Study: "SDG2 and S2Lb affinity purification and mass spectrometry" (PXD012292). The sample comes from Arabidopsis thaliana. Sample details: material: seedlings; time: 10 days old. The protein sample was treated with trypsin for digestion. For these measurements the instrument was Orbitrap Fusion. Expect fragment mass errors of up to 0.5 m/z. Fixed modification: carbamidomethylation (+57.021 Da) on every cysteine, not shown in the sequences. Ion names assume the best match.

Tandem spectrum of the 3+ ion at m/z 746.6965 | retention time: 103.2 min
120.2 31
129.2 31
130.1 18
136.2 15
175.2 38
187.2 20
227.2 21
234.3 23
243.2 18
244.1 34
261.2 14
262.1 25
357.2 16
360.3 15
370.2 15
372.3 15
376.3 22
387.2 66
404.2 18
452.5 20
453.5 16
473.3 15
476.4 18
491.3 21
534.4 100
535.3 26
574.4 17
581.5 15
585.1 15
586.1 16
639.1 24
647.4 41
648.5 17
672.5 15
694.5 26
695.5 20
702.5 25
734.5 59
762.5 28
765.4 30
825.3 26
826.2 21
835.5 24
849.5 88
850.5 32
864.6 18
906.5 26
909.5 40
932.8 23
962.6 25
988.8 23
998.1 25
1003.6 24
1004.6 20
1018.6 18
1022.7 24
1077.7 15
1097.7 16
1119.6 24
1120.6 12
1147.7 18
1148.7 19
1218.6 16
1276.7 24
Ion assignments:
175.2 y1
387.2 y3
534.4 y4
647.4 y5
734.5 y6
849.5 y7
962.6 y8
998.1 y16^2
244.1 b2
404.2 b3
1018.6 b8
1147.7 b9
574.4 b9^2
1276.7 b10
639.1 b10^2
370.2 y3-NH3
376.3 a3
120.2 immonium F
136.2 immonium Y
535.3 y4+i
648.5 y5+i
850.5 y7+i
Peptide: DQCYKPILEELDSLFPDR
Confidence: almost certain
Modifications: only the fixed ones | Molecular formula: C99H152N24O33S | Calculated mass: 2237.0674 Da | Backbone bonds with an ion: 11 of 17 | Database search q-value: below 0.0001 | Measured neutral mass: 2237.068 Da